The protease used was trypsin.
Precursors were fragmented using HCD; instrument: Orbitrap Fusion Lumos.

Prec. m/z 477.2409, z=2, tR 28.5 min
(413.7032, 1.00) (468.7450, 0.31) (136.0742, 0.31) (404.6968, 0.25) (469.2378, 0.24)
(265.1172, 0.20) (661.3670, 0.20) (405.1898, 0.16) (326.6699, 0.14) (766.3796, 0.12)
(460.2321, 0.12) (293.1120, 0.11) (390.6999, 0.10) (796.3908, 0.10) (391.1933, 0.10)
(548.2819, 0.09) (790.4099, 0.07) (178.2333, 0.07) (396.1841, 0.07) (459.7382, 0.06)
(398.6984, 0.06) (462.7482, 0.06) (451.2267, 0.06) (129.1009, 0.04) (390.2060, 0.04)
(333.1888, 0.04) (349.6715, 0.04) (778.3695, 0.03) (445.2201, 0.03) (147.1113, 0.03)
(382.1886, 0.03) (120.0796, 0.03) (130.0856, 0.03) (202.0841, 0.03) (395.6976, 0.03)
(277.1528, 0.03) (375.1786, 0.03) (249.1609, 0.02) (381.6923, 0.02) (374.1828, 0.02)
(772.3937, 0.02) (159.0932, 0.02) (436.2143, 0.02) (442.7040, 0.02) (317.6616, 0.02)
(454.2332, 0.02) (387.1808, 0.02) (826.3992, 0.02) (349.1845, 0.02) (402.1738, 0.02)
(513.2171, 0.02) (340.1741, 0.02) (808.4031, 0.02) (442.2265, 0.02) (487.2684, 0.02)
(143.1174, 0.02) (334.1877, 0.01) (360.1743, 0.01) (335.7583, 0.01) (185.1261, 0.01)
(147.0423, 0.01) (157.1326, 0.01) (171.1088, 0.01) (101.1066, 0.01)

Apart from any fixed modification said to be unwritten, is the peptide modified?
Nope.

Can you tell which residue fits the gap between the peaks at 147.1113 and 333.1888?
With a residue mass of 186.0793, tryptophan (W) matches the gap of 186.0775.

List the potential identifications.
1. YELASGWK: confident, 99%

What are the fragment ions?
101.1066 -> imm K, 129.1009 -> y1-H2O, 130.0856 -> y1-NH3, 136.0742 -> imm Y, 147.1113 -> y1, 159.0932 -> imm W, 265.1172 -> a2, 293.1120 -> b2, 333.1888 -> y2, 390.2060 -> y3, 402.1738 -> ASGW internal, 548.2819 -> y5, 661.3670 -> y6, 772.3937 -> y7-H2O, 790.4099 -> y7